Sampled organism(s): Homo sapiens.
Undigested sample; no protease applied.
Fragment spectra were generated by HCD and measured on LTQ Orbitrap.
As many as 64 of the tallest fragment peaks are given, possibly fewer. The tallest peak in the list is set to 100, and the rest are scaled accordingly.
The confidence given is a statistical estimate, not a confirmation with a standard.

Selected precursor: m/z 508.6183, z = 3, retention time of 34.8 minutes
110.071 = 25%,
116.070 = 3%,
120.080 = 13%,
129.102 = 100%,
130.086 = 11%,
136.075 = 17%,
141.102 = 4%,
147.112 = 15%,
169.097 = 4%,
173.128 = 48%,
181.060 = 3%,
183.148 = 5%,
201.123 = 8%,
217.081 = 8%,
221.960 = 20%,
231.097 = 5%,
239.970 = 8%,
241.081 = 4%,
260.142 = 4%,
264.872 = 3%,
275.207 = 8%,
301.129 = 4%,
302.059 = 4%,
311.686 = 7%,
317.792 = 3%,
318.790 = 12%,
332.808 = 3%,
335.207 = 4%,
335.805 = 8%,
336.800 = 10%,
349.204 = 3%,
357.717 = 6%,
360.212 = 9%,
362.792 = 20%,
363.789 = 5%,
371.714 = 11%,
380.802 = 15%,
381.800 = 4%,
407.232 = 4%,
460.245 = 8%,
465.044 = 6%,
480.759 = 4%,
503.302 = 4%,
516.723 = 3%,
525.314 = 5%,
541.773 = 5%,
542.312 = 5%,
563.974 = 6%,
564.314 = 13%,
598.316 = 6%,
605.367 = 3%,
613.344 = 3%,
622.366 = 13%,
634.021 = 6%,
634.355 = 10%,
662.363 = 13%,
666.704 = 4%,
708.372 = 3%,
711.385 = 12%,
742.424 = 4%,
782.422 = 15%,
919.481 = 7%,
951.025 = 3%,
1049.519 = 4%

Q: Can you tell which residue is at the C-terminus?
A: Lysine [K].

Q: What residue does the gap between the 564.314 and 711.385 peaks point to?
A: The step is 147.071; phenylalanine (F) has residue mass 147.068 and matches it.

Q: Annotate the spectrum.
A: y1 (147.11), y2 (275.21), y5 (564.31), y6 (711.39), y7 (782.42), y8 (919.48), y8 2+ (460.25), y9 2+ (541.77), y10 2+ (598.32), y11 2+ (662.36), b2 (201.12), b5 (605.37), b6 (742.42), b6 2+ (371.71), b7 2+ (407.23), y1-H2O (129.10), y1-NH3 (130.09), a2 (173.13), imm(H) (110.07), imm(F) (120.08), imm(Y) (136.08)

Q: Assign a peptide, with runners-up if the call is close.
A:
* SLKLYHAFSAMKK, probability 0.99

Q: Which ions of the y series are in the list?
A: y1, y2, y5, y6, y7, y8, y9, y10 and y11.

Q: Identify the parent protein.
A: Plasma protease C1 inhibitor (SERPING1, P05155), residues 150 to 162.

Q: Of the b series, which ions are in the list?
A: b2, b5, b6 and b7.

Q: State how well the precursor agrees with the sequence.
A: Calculation gives m/z 508.6183, hence an error of 0.0 ppm.